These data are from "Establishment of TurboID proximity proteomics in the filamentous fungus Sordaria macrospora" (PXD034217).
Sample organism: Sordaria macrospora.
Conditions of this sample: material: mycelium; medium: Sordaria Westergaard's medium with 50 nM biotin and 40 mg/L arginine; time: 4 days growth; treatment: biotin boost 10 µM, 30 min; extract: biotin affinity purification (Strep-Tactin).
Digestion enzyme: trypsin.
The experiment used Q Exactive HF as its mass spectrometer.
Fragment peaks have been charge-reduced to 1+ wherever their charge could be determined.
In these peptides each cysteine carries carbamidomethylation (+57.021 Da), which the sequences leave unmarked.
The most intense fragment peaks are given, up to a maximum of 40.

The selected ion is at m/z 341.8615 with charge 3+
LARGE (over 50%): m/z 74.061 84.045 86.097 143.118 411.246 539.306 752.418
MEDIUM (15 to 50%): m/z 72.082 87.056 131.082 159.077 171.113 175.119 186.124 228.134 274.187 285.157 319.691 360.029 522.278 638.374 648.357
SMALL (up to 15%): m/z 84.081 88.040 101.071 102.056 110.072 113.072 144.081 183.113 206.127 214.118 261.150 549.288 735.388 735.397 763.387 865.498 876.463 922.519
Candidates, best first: {"TGLNVQHVR": 0.99}
PTMs: none | Formula: C43H74N16O13 | Calculated monoisotopic mass: 1022.5621 Da | Precursor mass error: +0.5 ppm | Explained intensity: 87% | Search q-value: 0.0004 | From protein: Pyruvate carboxylase (SMACR_05967, A0A8S8ZUM7) | Location: 796-804 | Taxon: Sordaria macrospora | Residues the ladder does not order: none
Ion assignments:
175.119: y1
274.187: y2
411.246: y3
206.127: y3^2+
539.306: y4
638.374: y5
319.691: y5^2+
752.418: y6
865.498: y7
922.519: y8
159.077: b2
522.278: y4-NH3
735.388: y6-NH3
74.061: a1
131.082: a2
143.118: int. GL-CO
171.113: int. GL
186.124: int. NV-CO
214.118: int. NV
228.134: int. LN
285.157: int. GLN
72.082: immonium V
84.045: immonium Q-NH3
86.097: immonium L/I
87.056: immonium N
101.071: immonium Q
110.072: immonium H